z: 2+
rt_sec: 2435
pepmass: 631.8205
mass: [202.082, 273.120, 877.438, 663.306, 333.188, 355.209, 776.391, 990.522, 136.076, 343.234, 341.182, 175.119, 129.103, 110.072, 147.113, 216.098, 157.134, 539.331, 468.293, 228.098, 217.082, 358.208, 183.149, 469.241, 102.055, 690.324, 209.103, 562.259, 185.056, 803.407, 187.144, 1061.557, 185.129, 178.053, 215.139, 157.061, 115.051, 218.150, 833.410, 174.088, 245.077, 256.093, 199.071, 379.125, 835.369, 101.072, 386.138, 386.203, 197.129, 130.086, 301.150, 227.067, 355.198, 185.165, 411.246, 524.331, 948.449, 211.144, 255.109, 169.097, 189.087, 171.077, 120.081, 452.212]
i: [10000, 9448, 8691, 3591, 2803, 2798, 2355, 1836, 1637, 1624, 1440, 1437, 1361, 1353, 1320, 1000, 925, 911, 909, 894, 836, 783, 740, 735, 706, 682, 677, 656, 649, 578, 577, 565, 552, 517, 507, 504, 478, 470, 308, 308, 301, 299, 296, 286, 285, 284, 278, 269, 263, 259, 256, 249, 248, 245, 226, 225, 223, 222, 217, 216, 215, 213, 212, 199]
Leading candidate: SNAITITNDTGR [confident]
Modifications: none
Mass error: +0.2 ppm
Explained intensity: 67%
Backbone bonds with an ion: 8 of 11
Residues whose order the peaks leave open: S1-N2, N8-D9, T10-G11
Assigned peaks:
b2	202.08
b3	273.12
y8	877.44
y6	663.31
y3	333.19
y7	776.39
y9	990.52
y1	175.12
int(TN)	216.10
int(AI-CO)	157.13
int(DT)	217.08
a4	358.21
b5-H2O	469.24
y5	562.26
b2-NH3	185.06
int(IT-CO)	187.14
y10	1061.56
int(AI)	185.13
int(IT)	215.14
a2	174.09
b3-NH3	256.09
int(DT-H2O)	199.07
b4	386.20
int(IT-H2O)	197.13
b3-H2O	255.11
int(DT-CO)	189.09

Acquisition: Protease for the digest: trypsin. Spectrometer: Q Exactive.